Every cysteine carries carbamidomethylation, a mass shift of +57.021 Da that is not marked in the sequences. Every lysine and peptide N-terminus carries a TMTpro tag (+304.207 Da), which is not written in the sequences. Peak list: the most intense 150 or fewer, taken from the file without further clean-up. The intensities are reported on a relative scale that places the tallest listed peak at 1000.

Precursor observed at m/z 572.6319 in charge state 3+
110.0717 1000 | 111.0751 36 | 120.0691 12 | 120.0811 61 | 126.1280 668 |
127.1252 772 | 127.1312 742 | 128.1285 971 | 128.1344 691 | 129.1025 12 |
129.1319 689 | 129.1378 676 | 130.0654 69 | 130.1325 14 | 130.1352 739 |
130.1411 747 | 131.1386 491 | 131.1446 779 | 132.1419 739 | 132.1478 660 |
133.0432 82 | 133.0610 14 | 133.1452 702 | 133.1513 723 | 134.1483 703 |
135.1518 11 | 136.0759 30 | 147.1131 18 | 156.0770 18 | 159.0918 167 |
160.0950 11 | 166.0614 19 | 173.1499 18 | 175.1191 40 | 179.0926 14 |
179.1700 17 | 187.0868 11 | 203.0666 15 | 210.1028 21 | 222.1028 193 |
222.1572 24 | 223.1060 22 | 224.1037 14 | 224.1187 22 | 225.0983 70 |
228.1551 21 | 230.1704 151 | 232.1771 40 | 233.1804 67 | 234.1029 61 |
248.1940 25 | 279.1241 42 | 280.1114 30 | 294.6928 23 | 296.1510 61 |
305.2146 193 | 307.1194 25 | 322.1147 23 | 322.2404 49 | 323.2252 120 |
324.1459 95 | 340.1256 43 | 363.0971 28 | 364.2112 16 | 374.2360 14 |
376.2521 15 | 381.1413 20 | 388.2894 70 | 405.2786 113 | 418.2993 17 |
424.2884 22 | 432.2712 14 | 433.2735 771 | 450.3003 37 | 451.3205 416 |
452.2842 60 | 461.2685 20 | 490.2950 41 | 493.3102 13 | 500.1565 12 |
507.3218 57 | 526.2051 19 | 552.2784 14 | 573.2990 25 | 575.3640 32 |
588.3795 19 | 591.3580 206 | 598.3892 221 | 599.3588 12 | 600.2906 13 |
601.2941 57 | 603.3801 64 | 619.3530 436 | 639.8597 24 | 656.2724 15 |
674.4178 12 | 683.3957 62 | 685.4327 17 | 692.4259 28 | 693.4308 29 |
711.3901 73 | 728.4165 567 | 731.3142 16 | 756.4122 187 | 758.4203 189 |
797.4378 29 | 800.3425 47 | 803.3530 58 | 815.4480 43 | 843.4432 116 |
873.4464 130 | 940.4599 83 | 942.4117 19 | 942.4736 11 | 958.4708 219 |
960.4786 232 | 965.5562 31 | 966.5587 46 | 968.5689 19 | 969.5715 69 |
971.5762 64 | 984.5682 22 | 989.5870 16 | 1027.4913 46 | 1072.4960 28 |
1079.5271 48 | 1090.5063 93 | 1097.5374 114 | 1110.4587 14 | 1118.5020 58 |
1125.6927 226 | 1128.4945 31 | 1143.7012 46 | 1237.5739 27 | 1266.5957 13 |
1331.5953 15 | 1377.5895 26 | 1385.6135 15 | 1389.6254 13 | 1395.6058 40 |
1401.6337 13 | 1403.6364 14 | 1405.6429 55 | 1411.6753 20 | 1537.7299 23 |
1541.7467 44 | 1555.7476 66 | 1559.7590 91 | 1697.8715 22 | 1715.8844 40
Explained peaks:
* 110.0717 = immonium H
* 111.0751 = immonium H M+1
* 120.0811 = immonium F
* 126.1280 = reporter
* 127.1252 = reporter
* 127.1312 = reporter
* 128.1285 = reporter
* 128.1344 = reporter
* 129.1319 = reporter
* 129.1378 = reporter
* 130.1325 = reporter
* 130.1352 = reporter
* 130.1411 = reporter
* 131.1386 = reporter
* 131.1446 = reporter
* 132.1419 = reporter
* 132.1478 = reporter
* 133.0432 = immonium C(cam)
* 133.1452 = reporter
* 133.1513 = reporter
* 134.1483 = reporter
* 135.1518 = reporter
* 159.0918 = immonium W
* 160.0950 = immonium W M+1
* 203.0666 = internal-SD
* 225.0983 = internal-HS
* 296.1510 = internal-WH-CO
* 305.2146 = whole tag
* 322.1147 = internal-HSD-H2O
* 324.1459 = internal-WH
* 340.1256 = internal-HSD
* 363.0971 = internal-SDC
* 405.2786 = a1
* 433.2735 = b1
* 451.3205 = y1
* 500.1565 = internal-HSDC
* 526.2051 = internal-WHSD
* 591.3580 = a2
* 598.3892 = y2
* 619.3530 = b2
* 728.4165 = a3
* 756.4122 = b3
* 758.4203 = y3
* 815.4480 = a4
* 843.4432 = b4
* 873.4464 = y4
* 940.4599 = b5-H2O
* 942.4736 = y5-H2O
* 958.4708 = b5
* 960.4786 = y5
* 1079.5271 = y6-H2O
* 1090.5063 = a6
* 1097.5374 = y6
* 1118.5020 = b6
* 1266.5957 = y7-NH3
* 1715.8844 = prec
Matches:
1. QWHSDCFK	99%
Calculated monoisotopic mass: 1714.8747 Da; Share of listed intensity explained: 84%; Cleavages seen: 7 of 7; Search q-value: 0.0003; Order not shown by the fragments: none

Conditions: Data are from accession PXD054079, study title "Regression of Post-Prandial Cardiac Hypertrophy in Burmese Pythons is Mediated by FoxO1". Sample from Python bivittatus. Sample conditions: material: heart ventricle tissue; mixed: pooled feeding timepoints (TMT multiplex). The proteins underwent trypsin digestion. Spectra were acquired on Q Exactive HF-X. Peaks come from MaxQuant's processed lists, in which most multiply charged fragments are given as 1+.